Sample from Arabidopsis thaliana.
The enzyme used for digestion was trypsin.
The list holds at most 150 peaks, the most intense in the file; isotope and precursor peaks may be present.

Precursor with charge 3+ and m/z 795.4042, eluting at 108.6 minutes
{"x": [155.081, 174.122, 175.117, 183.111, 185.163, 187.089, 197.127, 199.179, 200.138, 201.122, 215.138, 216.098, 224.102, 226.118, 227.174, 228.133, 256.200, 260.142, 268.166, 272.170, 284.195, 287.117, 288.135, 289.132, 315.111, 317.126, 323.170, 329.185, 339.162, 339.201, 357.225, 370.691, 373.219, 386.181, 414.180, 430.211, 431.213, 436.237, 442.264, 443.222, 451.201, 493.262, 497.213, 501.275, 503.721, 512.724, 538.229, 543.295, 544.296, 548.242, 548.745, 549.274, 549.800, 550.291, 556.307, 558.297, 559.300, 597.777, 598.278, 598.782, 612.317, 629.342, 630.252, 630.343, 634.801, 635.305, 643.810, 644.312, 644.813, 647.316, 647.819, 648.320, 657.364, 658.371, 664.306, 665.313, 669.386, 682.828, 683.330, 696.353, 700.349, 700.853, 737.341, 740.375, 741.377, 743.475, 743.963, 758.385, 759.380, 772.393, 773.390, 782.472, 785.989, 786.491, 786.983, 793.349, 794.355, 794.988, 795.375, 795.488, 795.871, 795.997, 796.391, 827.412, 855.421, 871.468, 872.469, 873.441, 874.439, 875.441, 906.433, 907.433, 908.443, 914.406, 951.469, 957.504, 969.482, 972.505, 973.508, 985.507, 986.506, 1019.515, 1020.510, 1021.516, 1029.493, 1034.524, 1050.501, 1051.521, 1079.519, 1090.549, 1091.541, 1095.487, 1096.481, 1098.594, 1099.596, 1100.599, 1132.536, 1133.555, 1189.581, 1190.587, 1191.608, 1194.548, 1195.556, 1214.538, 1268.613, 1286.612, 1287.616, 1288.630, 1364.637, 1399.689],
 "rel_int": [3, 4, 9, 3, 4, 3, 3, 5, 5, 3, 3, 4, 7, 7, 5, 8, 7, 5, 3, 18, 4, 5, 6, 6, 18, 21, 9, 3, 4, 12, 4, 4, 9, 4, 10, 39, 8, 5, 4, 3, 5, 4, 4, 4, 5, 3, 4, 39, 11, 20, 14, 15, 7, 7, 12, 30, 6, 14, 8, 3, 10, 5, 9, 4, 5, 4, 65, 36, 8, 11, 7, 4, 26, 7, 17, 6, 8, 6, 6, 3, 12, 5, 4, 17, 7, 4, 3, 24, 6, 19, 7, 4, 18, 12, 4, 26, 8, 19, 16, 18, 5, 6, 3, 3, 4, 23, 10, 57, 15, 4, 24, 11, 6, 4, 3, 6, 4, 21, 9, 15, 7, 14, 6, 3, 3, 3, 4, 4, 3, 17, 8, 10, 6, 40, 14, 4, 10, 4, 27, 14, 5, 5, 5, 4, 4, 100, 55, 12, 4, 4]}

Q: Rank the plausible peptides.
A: (+57.02)-VC(+57.02)LLSQLNLPGC(+57.02)VTDVGQTPR 0.90

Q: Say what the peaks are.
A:
175.117 → y1
272.170 → y2
373.219 → y3
501.275 → y4
558.297 → y5
657.364 → y6
329.185 → y6(2+)
772.393 → y7
873.441 → y8
972.505 → y9
1132.536 → y10
1286.612 → y12
643.810 → y12(2+)
1399.689 → y13
700.349 → y13(2+)
317.126 → b2
430.211 → b3
543.295 → b4
758.385 → b6
871.468 → b7
985.507 → b8
1098.594 → b9
855.421 → y8-18
1268.613 → y12-18
634.801 → y12-18(2+)
969.482 → y18-17(2+)
612.317 → b5-18
740.375 → b6-18
289.132 → a2
155.081 → internal-PG
183.111 → internal-LS-18
199.179 → internal-LL-28
200.138 → internal-LN-28
201.122 → internal-LS
216.098 → internal-SQ
227.174 → internal-LL
228.133 → internal-LN
268.166 → internal-LPG
315.111 → internal-PGC(+57.02)
414.180 → internal-PGC(+57.02)V
442.264 → internal-LLSQ
443.222 → internal-SQLN
630.252 → internal-PGC(+57.02)VTD
431.213 → b3 M+1
544.296 → b4 M+1
559.300 → y5 M+1
635.305 → y12-18(2+) M+1
644.312 → y12(2+) M+1
644.813 → y12(2+) M+2
658.371 → y6 M+1
700.853 → y13(2+) M+1
741.377 → b6-18 M+1
773.390 → y7 M+1
872.469 → b7 M+1
874.439 → y8 M+1
875.441 → y8 M+2
973.508 → y9 M+1
986.506 → b8 M+1
1099.596 → b9 M+1
1100.599 → b9 M+2
1287.616 → y12 M+1
1288.630 → y12 M+2

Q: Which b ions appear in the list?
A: b2, b3, b4, b6, b7, b8 and b9.